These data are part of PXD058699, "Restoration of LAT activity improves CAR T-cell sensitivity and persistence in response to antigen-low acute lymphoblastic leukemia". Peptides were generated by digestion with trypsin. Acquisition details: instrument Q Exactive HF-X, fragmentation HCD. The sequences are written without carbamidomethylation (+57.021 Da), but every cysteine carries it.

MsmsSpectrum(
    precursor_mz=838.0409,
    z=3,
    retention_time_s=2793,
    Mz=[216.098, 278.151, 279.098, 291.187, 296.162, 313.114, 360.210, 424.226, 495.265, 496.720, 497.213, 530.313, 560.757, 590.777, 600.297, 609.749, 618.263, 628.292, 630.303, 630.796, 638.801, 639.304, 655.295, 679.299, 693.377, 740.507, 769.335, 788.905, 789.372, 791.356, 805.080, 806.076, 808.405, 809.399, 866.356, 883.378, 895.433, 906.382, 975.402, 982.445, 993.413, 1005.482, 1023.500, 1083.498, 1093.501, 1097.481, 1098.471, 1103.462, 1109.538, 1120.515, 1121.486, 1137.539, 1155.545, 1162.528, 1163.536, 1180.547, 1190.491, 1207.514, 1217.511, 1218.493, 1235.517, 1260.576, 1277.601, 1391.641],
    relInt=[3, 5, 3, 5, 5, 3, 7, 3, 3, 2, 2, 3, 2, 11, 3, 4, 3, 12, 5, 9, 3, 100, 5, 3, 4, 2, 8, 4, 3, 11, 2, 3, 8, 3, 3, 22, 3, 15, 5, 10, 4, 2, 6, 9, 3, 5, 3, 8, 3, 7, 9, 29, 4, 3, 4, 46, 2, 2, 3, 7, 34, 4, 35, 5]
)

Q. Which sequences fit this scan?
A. R[+6.0201]QS[+79.9663]GLYDSQNPPTVNNCAQDR[+6.0201]
P(correct): 99%
Other contenders: n/a

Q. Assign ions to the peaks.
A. 296.16: y2; 424.23: y3; 495.27: y4; 655.30: y5; 769.34: y6; 883.38: y7; 982.45: y8; 1083.50: y9; 1180.55: y10; 590.78: y10²⁺; 1277.60: y11; 639.30: y11²⁺; 1391.64: y12; 291.19: b2; 628.29: b5; 791.36: b6; 906.38: b7; 993.41: b8; 497.21: b8²⁺; 1235.52: b10; 618.26: b10²⁺; 866.36: y7-NH3; 1162.53: y10-H2O; 1260.58: y11-NH3; 630.30: y11-H2O²⁺; 630.80: y11-NH3²⁺; 360.21: b3-H3PO4; 530.31: b5-H3PO4; 693.38: b6-H3PO4; 808.41: b7-H3PO4; 895.43: b8-H3PO4; 975.40: b8-H2O; 1023.50: b9-H3PO4; 1103.46: b9-H2O; 1137.54: b10-H3PO4; 1217.51: b10-H2O; 1218.49: b10-NH3; 609.75: b10-NH3²⁺; 600.30: a5; 1207.51: a10; 216.10: int. SQ; 279.10: int. YD; 1163.54: y10-H2O+i

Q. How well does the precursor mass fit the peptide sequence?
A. By calculation the m/z is 838.0406, which means an error of +0.3 ppm.

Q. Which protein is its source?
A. Formin-binding protein 1 (FNBP1, Q96RU3), residues 495 to 515.

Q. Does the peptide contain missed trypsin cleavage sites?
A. No missed cleavages.

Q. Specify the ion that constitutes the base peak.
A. At m/z 639.304: y11²⁺, corresponding to the last 11 residues (PPTVNNCAQDR), charge 2+.